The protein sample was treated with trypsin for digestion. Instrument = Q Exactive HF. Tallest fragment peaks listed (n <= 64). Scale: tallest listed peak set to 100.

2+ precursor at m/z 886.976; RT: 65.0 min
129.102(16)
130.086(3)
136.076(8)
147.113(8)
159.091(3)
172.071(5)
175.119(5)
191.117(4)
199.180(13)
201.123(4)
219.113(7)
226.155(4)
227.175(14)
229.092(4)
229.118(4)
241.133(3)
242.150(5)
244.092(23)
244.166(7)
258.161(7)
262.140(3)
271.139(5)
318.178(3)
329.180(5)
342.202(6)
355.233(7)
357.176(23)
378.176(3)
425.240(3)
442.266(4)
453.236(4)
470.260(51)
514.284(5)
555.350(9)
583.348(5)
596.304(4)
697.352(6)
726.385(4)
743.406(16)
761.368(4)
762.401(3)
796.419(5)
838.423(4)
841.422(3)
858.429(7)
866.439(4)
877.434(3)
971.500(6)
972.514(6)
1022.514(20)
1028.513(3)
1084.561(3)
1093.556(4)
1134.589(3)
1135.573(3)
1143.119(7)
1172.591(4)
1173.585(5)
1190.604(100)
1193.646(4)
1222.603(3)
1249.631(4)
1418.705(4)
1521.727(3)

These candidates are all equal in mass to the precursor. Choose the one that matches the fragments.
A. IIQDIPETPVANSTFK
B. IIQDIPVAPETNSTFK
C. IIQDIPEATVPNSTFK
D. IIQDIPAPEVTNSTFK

Choose D, IIQDIPAPEVTNSTFK. Matching b and y ions: 9 for A, 10 for B, 9 for C and 12 for D.

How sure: secure
Peak assignments: 147.11 (y1 +K); 596.30 (y5); 697.35 (y6 +T); 796.42 (y7 +V); 1022.51 (y9 +PE); 1093.56 (y10 +A); 1190.60 (y11 +P); 1418.71 (y13 +DI); 227.18 (b2 +II); 355.23 (b3 +Q); 470.26 (b4 +D); 583.35 (b5 +I); 129.10 (y1-H2O); 130.09 (y1-NH3); 1172.59 (y11-H2O); 1173.59 (y11-NH3); 453.24 (b4-NH3); 199.18 (a2); 442.27 (a4); 555.35 (a5); 201.12 (VT internal); 229.12 (DI internal); 242.15 (IQ internal); 244.09 (QD internal); 357.18 (IQD internal)